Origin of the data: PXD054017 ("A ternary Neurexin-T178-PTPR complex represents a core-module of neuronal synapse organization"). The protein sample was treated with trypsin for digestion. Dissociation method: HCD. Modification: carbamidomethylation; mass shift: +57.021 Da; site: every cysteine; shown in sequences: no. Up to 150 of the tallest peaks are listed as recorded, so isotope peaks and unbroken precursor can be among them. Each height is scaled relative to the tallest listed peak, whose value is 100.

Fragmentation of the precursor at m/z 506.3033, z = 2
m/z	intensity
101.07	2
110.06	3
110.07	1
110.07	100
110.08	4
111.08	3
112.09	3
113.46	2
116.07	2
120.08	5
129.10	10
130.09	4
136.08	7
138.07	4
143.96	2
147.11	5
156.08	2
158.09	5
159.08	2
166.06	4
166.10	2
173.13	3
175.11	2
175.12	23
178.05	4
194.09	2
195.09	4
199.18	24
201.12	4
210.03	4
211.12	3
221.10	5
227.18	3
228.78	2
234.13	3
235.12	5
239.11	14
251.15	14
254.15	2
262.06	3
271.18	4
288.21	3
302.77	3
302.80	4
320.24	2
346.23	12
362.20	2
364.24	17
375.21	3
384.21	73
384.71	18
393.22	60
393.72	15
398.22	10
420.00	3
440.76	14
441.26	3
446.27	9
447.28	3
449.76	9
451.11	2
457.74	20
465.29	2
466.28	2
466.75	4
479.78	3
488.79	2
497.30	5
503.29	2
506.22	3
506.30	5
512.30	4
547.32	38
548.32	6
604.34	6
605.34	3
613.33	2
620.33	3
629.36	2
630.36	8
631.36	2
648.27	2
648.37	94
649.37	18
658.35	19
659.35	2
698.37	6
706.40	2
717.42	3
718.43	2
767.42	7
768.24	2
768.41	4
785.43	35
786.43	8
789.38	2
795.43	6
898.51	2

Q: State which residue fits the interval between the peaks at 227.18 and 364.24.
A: Difference 137.06, in line with histidine (H) (residue mass 137.06).

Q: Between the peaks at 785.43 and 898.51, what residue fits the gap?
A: The match is leucine or isoleucine (L/I): gap 113.08, residue mass 113.08.

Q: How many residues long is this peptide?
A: 9 residues long.

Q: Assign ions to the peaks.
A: imm(H) 110.07; imm(H) M+1 111.08; imm(R-NH3) 112.09; y1-NH3 158.09; int(AS) 159.08; int(SL-CO) 173.13; y1 175.12; a2 199.18; int(SL) 201.12; int(HT-CO) 211.12; int(HT-H2O) 221.10; b2 227.18; int(HT) 239.11; int(LH) 251.15; y2-NH3 271.18; y2 288.21; b3-H2O 346.23; b3 364.24; y7-H2O^2 384.21; y7-H2O^2 M+1 384.71; y7^2 393.22; y7^2 M+1 393.72; y8-H2O^2 440.76; y8-H2O^2 M+1 441.26; y4 446.27; y4 M+1 447.28; y8^2 449.76; b4 465.29; precursor-H2O^2 497.30; precursor^2 506.30; y5 547.32; y5 M+1 548.32; y6-H2O 630.36; y6 648.37; y6 M+1 649.37; y7-H2O 767.42; y7-NH3 768.41; y7 785.43; y7 M+1 786.43; y8 898.51

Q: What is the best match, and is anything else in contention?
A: LLHTTASLR
Est. probability: 99%